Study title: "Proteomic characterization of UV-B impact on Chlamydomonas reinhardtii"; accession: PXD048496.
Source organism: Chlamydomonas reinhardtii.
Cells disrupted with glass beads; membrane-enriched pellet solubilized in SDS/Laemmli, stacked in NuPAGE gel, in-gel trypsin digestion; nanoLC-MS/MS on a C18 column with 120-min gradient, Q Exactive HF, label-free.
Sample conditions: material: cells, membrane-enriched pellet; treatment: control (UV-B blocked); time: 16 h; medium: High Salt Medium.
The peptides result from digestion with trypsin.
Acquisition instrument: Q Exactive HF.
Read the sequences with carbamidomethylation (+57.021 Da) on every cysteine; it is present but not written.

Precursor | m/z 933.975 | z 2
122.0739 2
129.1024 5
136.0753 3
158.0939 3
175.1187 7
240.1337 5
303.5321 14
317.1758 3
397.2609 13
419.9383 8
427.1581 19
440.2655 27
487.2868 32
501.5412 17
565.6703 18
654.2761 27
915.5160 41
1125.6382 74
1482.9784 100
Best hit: (-17.03)-QEWVESPLPQHLPAPR
Conf.: fairly high, 90%
Also possible: none close
Mods: cyclisation to pyroglutamate on the N-terminus | Formula: C86H127N23O24 | Calculated monoisotopic mass: 1865.9424 Da | Share of listed intensity explained: 41% | Bond coverage: 5 of 15 | Measured neutral mass: 1865.935 Da
Marked peaks:
ion	m/z
y1-NH3	158.0939
y1	175.1187
b3	427.1581
y4	440.2655
y8	915.5160
y10	1125.6382